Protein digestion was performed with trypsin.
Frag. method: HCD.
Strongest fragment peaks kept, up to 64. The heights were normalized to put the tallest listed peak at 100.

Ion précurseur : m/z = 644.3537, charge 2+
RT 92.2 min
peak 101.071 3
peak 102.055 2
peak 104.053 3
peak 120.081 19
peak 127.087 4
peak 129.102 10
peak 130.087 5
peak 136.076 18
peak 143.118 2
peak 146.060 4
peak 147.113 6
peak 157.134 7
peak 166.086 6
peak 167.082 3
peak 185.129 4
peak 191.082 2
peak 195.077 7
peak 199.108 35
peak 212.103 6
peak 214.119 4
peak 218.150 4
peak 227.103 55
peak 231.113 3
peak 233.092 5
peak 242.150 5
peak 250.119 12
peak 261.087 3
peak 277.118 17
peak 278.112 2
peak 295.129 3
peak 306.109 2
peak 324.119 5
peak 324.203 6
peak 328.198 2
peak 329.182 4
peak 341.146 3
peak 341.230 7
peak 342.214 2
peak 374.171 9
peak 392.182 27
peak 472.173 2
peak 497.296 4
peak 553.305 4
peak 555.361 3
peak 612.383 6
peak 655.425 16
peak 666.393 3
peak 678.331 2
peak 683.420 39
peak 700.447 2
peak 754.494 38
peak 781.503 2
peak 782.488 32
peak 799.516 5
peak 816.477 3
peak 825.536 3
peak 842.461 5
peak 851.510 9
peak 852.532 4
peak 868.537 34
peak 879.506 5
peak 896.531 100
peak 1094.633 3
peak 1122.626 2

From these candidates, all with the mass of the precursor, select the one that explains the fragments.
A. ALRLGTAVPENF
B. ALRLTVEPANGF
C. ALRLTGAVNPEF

C, i.e. ALRLTGAVNPEF. Series b and y, matched ions: 8 for A, 5 for B and 13 for C.

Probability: 99%
Ions assigned: 896.531 b9, 227.103 PE internal, 683.420 b7, 754.494 a8, 199.108 PE-CO internal, 868.537 a9, 782.488 b8, 392.182 y3, 120.081 imm(F), 277.118 y2-H2O, 655.425 a7, 374.171 y3-H2O, 157.134 a2, 341.230 b3, 212.103 NP internal, 166.086 y1, 324.203 b3-NH3, 612.383 b6, 879.506 b9-NH3, 185.129 b2, 553.305 b11-NH3 2+, 329.182 TGAV internal, 497.296 b10 2+, 214.119 VN internal, 295.129 y2, 666.393 b7-NH3, 341.146 NPE internal, 1094.633 a11, 555.361 b5, 1122.626 b11, 102.055 imm(E), 342.214 b7 2+